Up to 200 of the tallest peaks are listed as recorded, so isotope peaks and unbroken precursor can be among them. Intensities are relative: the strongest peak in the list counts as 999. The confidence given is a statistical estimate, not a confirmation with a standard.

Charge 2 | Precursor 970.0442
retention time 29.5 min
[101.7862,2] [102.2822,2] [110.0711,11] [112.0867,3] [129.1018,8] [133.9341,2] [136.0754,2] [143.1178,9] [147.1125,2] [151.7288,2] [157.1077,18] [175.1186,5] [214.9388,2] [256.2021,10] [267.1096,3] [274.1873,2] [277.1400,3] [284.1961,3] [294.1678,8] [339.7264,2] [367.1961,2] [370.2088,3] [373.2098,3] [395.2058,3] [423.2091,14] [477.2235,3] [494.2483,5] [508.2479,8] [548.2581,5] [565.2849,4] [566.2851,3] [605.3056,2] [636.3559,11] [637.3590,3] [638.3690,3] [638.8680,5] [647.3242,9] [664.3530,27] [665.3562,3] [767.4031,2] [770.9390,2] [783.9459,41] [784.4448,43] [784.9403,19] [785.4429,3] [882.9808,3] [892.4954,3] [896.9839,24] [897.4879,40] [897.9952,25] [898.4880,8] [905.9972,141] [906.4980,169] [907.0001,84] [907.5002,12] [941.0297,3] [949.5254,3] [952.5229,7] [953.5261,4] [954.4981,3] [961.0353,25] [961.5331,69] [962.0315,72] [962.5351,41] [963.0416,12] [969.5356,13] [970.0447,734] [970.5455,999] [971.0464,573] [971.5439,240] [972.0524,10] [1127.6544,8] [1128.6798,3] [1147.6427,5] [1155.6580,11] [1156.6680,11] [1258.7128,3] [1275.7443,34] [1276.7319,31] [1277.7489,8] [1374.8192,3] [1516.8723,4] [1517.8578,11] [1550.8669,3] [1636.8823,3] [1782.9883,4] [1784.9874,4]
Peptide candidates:
1) RHEAAVPPLAIPSARPEK	very high
Mods: none | Error: -3.1 ppm | Protein: Zinc finger CCCH domain-containing protein 14 (ZC3H14, Q6PJT7) | Residues whose order the peaks leave open: P7-I11, P12-R15, P16-E17
Matched peaks: 147.1125 -> y1 | 373.2098 -> y3 | 784.4448 -> y7 | 1275.7443 -> y12 | 1374.8192 -> y13 | 1516.8723 -> y15 | 1782.9883 -> y17 | 294.1678 -> b2 | 423.2091 -> b3 | 494.2483 -> b4 | 565.2849 -> b5 | 664.3530 -> b6 | 1155.6580 -> b11 | 783.9459 -> b15^2 | 896.9839 -> b17^2 | 129.1018 -> y1-H2O | 767.4031 -> y7-NH3 | 1258.7128 -> y12-NH3 | 882.9808 -> y17-H2O^2 | 277.1400 -> b2-NH3 | 477.2235 -> b4-NH3 | 548.2581 -> b5-NH3 | 647.3242 -> b6-NH3 | 954.4981 -> b9-NH3 | 636.3559 -> a6 | 961.0353 -> parent-H2O^2 | 961.5331 -> parent-NH3^2 | 970.0447 -> parent^2 | 267.1096 -> HE internal | 110.0711 -> immonium H | 112.0867 -> immonium R-NH3 | 566.2851 -> b5 iso1 | 637.3590 -> a6 iso1 | 665.3562 -> b6 iso1 | 785.4429 -> y7 iso1 | 897.4879 -> b17^2 iso1 | 897.9952 -> b17^2 iso2 | 962.0315 -> parent-NH3^2 iso1 | 962.5351 -> parent-NH3^2 iso2 | 963.0416 -> parent-NH3^2 iso3 | 970.5455 -> parent^2 iso1 | 971.0464 -> parent^2 iso2 | 971.5439 -> parent^2 iso3 | 1156.6680 -> b11 iso1

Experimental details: Derived from Homo sapiens. The sample: run type: fraction series; strain: MHCC97H; material: cells; health: hepatocellular carcinoma; method: Q Exactive, data-dependent LC-MS/MS. Method used for fragmentation: HCD.